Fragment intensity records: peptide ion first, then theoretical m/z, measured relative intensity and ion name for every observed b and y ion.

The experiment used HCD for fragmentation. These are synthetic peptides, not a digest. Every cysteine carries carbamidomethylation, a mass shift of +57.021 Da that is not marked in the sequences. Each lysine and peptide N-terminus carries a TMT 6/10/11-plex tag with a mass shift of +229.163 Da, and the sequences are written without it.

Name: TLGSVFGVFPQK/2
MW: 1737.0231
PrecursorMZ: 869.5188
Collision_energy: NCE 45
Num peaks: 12
331.2179 100 b1+
376.2757 73 y1+
444.3019 44 b2+
501.3234 42 b3+
504.3343 18 y2+
588.3555 85 b4+
601.3871 70 y3+
687.4238 40 b5+
748.4555 15 y4+
834.4922 17 b6+
891.5137 29 b7+
990.5822 5 b8+

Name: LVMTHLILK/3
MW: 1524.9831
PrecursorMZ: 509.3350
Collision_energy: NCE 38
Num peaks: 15
343.2543 12 b1+
376.2757 50 y1+
406.2385 76 b5++
426.7971 3 y5++
442.3227 22 b2+
462.7805 18 b6++
489.3598 96 y2+
519.3226 3 b7++
573.3632 37 b3+
602.4438 87 y3+
674.4108 100 b4+
715.5280 33 y4+
811.4698 13 b5+
852.5869 2 y5+
924.5538 1 b6+

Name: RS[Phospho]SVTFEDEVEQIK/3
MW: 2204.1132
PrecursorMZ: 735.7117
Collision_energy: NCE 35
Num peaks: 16
277.1385 4 b2++
370.1887 5 b4++
376.2757 100 y1+
386.2713 4 b1+
489.3598 44 y2+
494.2467 3 b6++
558.7681 17 b7++
616.2815 46 b8++
617.4184 27 y3+
680.8028 42 b9++
730.3370 10 b10++
746.4610 45 y4+
794.8583 9 b11++
845.5294 10 y5+
974.5720 6 y6+
1089.5989 6 y7+

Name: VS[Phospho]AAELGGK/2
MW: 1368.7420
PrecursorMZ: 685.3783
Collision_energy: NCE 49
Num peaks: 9
329.2386 100 b1+
376.2757 62 y1+
433.2972 42 y2+
490.3187 70 y3+
496.2370 3 b2+
603.4027 35 y4+
732.4453 9 y5+
803.4824 8 y6+
874.5195 3 y7+